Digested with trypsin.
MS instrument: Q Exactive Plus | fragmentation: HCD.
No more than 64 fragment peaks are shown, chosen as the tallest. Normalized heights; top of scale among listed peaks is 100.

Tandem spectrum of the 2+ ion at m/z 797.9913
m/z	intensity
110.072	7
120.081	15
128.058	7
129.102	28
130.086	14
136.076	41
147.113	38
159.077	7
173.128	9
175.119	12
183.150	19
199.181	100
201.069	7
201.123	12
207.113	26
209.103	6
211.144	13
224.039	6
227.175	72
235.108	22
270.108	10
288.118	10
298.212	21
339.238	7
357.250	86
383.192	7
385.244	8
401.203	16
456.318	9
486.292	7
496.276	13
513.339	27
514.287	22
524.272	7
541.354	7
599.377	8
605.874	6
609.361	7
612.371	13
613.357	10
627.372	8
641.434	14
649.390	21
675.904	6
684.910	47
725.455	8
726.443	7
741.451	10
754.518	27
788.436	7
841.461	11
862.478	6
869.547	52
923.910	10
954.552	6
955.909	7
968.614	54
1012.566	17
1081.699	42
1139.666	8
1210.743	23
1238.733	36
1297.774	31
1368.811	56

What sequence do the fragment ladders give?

The precursor appears at m/z 797.9913 with charge 2+; its neutral mass is 1593.968 Da.

y series from the C-terminal end, starting value H2O + H+ (19.018):
y1 147.113: +128.095 = K
y3 357.250: +210.137 = maybe L/I + P; order not shown
y4 456.318: +99.068 = V
y5 513.339: +57.021 = G
y6 641.434: +128.095 = K
y7 754.518: +113.084 = L/I
y8 869.547: +115.029 = D
y9 968.614: +99.067 = V
y10 1081.699: +113.085 = L/I
y11 1210.743: +129.044 = E
y12 1297.774: +87.031 = S
y13 1368.811: +71.037 = A
What remains between the final y ion and the whole peptide (MH+)? 226.16 = maybe L/I + L/I

Reading from the N-terminal end, the b series starts at a proton (1.007):
b2 227.175: +226.168 = maybe L/I + L/I
b3 298.212: +71.037 = A
b4 385.244: +87.032 = S
b5 514.287: +129.043 = E
b6 627.372: +113.085 = L/I
b7 726.443: +99.071 = V
b8 841.461: +115.018 = D
b9 954.552: +113.091 = L/I
b11 1139.666: +185.114 = maybe G + K; order not shown
b12 1238.733: +99.067 = V
From the end of the b ladder to the whole peptide (MH+, less water): 338.23 = a gap that this step does not resolve

Together the steps give [226.168 Da]ASELVDLKGV[210.137 Da]K, with each open stretch written as its mass. L = Leu or Ile.

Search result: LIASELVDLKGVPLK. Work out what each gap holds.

- LI: calculated 226.168, observed 226.168
- PL: calculated 210.137, observed 210.137
Total: 1593.971 Da calculated, 1593.968 Da from the precursor.

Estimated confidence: confident, 99%
Fragment matches:
- y1-H2O, 129.102
- y1-NH3, 130.086
- y1, 147.113
- int AS, 159.077
- int PL-CO, 183.150
- a2, 199.181
- int PL, 211.144
- b2, 227.175
- int ASE-H2O, 270.108
- int ASE, 288.118
- b3, 298.212
- y3-H2O, 339.238
- y3, 357.250
- b4, 385.244
- int IASE, 401.203
- y4, 456.318
- a5, 486.292
- b5-H2O, 496.276
- y5, 513.339
- b5, 514.287
- y10++, 541.354
- a6, 599.377
- y11++, 605.874
- b6-H2O, 609.361
- b6, 627.372
- y6, 641.434
- y12++, 649.390
- y13-H2O++, 675.904
- y13++, 684.910
- b7, 726.443
- y14++, 741.451
- y7, 754.518
- b8, 841.461
- y8, 869.547
- b9, 954.552
- y9, 968.614
- y10, 1081.699
- b11, 1139.666
- y11, 1210.743
- b12, 1238.733
- y12, 1297.774
- y13, 1368.811